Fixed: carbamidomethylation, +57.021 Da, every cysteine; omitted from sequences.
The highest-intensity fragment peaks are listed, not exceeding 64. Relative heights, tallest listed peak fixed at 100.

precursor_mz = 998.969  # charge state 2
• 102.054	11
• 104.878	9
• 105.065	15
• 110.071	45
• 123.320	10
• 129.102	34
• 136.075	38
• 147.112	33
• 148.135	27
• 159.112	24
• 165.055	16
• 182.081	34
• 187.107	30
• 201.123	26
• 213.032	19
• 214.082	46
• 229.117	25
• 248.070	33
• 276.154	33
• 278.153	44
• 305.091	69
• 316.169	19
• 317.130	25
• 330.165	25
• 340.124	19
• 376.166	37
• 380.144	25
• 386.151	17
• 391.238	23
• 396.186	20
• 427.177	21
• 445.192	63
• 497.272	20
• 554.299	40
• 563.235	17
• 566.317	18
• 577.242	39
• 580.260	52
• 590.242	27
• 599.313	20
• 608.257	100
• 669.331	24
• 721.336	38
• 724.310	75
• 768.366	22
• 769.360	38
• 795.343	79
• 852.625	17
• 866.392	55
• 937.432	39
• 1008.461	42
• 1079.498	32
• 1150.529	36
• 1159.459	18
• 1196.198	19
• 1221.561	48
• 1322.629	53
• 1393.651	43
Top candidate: SCGVSLATAAAAAAAFGDEEK (almost certain, 99%)
Modified residues: only the fixed ones
Elemental formula: C83H133N23O32S
Calculated mass: 1995.9208 Da
Explained intensity: 40%
Bonds covered: 15 of 20
Measured neutral mass: 1995.923 Da
Residues whose order the peaks leave open: S1-C2, V4-L6, G17-E19
Matched peaks:
imm. E	102.054
y_1-H2O	129.102
y_1	147.112
b_2	248.070
y_2	276.154
b_3	305.091
b_4-H2O	386.151
y_5	577.242
y_6	724.310
y_7	795.343
y_8	866.392
y_9	937.432
y_10	1008.461
y_11	1079.498
y_12	1150.529
y_13	1221.561
y_14	1322.629
y_15	1393.651

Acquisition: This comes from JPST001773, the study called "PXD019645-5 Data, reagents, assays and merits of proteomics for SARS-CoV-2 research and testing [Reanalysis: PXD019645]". The protease used was trypsin. Acquisition was done on Orbitrap Fusion Lumos.